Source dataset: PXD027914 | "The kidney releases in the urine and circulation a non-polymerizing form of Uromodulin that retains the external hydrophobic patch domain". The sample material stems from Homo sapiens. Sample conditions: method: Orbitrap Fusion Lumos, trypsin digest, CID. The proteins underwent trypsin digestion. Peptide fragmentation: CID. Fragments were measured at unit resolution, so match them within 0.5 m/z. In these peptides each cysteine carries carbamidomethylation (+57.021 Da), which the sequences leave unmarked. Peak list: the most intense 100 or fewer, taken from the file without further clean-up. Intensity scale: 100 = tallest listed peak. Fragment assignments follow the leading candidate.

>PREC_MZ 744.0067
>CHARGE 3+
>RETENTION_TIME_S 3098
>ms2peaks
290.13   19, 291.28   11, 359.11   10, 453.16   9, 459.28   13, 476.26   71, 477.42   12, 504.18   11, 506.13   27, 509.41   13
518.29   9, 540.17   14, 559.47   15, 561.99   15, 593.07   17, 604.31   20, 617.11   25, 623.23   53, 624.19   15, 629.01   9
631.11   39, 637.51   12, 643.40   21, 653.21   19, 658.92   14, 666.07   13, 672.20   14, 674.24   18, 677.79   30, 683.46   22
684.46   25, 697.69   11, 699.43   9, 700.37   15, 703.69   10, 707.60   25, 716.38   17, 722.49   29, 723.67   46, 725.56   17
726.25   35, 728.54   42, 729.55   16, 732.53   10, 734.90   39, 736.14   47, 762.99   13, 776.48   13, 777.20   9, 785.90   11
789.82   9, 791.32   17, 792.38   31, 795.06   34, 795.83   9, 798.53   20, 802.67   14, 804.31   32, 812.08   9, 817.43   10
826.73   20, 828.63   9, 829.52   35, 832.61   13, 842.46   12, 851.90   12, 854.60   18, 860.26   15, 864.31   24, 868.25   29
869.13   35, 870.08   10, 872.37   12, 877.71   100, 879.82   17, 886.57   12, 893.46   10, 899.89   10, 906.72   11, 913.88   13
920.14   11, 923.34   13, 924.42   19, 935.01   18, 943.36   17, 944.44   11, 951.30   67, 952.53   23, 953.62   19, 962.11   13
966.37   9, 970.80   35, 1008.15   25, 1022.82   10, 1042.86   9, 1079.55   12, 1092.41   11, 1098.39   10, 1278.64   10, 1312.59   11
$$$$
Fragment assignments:
ion	m/z
y2 +N[Deamidated]R	290.13
y4 +GE	476.26
y5 +M[Oxidation]	623.23
y6 +L	736.14
y7 +Q	864.31
y8 +S	951.30
y10 +GA	1079.55
y10^2	540.17
b8	791.32
b10^2 +LM	518.29
b12^2 +DG	604.31
b13 +A	1278.64
b14^2 +S	683.46
b16^2 +QL	804.31
b17^2 +M[Oxidation]	877.71
b19^2 +GE	970.80
b3-H2O	359.11
b16-H2O^2	795.06
y4 iso1	477.42
y5 iso1	624.19
Best candidate: YRGTAGNALMDGASQLM[Oxidation]GEN[Deamidated]R with an M+1 precursor
Estimated confidence: 90%
Bond coverage: 10 of 20; Measured neutral mass: 2228.998 Da (M+1 peak); Order taken from the database: Y1-A8, L9-M10, G18-E19, N20-R21